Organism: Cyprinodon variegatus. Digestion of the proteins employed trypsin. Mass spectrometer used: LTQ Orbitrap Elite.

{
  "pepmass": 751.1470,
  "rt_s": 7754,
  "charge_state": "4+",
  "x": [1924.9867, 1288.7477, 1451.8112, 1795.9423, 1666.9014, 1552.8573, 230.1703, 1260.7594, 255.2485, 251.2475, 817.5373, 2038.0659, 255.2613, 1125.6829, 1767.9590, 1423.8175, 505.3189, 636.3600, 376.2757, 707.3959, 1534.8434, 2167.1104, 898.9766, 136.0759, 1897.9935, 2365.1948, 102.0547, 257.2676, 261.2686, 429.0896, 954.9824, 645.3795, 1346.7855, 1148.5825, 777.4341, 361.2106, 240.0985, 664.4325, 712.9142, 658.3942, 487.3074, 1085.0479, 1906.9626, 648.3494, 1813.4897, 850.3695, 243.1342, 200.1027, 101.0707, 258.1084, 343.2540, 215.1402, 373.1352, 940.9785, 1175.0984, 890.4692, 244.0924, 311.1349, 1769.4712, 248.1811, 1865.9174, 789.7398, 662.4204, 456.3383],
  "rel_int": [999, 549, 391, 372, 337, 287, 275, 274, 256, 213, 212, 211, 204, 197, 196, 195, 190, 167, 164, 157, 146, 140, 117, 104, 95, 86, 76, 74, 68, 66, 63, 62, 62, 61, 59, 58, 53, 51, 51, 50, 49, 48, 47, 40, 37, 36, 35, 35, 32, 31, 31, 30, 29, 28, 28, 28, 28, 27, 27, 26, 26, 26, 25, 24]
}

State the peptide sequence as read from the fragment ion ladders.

The precursor at m/z 751.1470, charge 4+, has a neutral mass of 3000.559 Da.

The y series goes from the C-terminus, and its starting value is water plus a proton (19.018):
y1 376.2757: +357.2579 = K(+229.16)
y2 505.3189: +129.0432 = E
y3 636.3600: +131.0411 = M
y4 707.3959: +71.0359 = A
Subtract the last y ion from the whole peptide (MH+): 2294.17 = an open gap

b ions, from the N-terminus, starting at a proton (1.007):
b1 361.2106: +360.2033 = M with the terminal +229.16
b3 817.5373: +456.3267 = a gap (could be K(+229.16) + V, in either order)
b? 1125.6829: +308.1456 = an open gap
b? 1288.7477: +163.0648 = Y
b? 1451.8112: +163.0635 = Y
b? 1552.8573: +101.0461 = T
b? 1666.9014: +114.0441 = N
b? 1795.9423: +129.0409 = E
b? 1924.9867: +129.0444 = E
b? 2038.0659: +113.0792 = L/I
b? 2167.1104: +129.0445 = E

From b 2167.1104, y 707.3959 and the neutral mass: 128.07 = Q

What the steps support is [+229.1629]-M[456.3267][308.1456]YYTNEELEQAMEK[+229.1629]; they leave the rest open. Any L could be I.

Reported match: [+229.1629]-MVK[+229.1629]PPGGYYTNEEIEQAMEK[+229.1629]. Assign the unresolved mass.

456.3267 Da is VK[+229.1629], whose residues add up to 456.326.
308.1456 Da is PPGG, whose residues add up to 308.148.
Whole peptide: calculated 3000.555 Da, measured 3000.559.

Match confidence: 99%
Labelled peaks:
immonium Q 101.07
immonium E 102.05
immonium Y 136.08
int QA 200.10
int EI-CO 215.14
whole tag 230.17
int EQ-H2O 240.10
int EI 243.13
int NE 244.09
int EQ 258.11
b1 361.21
int NEE 373.14
y1 376.28
y2-H2O 487.31
y2 505.32
y3 636.36
y4 707.40
b3 817.54
b7 1125.68
b17-NH3 2+ 1175.10
a8 1260.76
b8 1288.75
a9 1423.82
b9 1451.81
b10-H2O 1534.84
b10 1552.86
b11 1666.90
a12 1767.96
b12 1795.94
b13-H2O 1906.96
b13 1924.99
b14 2038.07
b15 2167.11